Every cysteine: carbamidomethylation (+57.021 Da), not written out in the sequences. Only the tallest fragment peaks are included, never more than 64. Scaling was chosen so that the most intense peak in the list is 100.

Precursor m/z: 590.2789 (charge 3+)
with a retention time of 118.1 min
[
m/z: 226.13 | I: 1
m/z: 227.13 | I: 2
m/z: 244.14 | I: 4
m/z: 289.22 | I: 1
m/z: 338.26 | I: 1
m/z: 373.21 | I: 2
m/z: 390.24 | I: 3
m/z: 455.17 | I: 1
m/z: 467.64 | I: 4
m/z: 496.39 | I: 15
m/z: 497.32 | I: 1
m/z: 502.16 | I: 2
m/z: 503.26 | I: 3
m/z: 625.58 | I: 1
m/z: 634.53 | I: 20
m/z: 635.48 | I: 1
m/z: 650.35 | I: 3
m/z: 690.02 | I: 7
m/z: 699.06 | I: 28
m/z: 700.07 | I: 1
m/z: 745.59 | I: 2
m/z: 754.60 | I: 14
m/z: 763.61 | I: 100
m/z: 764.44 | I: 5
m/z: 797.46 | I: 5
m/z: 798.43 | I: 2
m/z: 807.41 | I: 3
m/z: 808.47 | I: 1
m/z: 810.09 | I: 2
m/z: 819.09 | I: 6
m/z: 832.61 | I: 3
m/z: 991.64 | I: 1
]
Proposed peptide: DQEEYLGHFFLGGEK, firm
Elemental formula: C81H113N19O26; Monoisotopic mass: 1767.8104 Da; Precursor error: +2.5 ppm; Intensity explained: 85%; Cleavages seen: 9 of 14; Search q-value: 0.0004; Protein match: Hemolysin (B9G79_15215, A0A1Z3NBG8); Residues: 65-79; Taxon: Bdellovibrio bacteriovorus; Precursor neutral mass: 1767.815 Da; Order not shown by the fragments: D1-Q2, Y5-L6, G12-K15
Ion assignments: y13++ (763.61), y12++ (699.06), y11++ (634.53), y9++ (496.39), y13-H2O++ (754.60), y12-H2O++ (690.02), y7+ (797.46), b2+ (244.14), y8++ (467.64), y6+ (650.35), y4+ (390.24), y5+ (503.26), y7+ isotope (798.43), b4+ (502.16)

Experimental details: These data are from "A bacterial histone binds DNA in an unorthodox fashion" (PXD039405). The sample: organism: Bdellovibrio bacteriovorus; material: cells; extract: sucrose gradient top fraction (soluble cytosolic proteins); method: LTQ Orbitrap Velos, CID, 120 min stepped gradient. The proteins were cleaved with trypsin. The fragmentation method was CID. Fragments were measured at unit resolution, so match them within 0.5 m/z.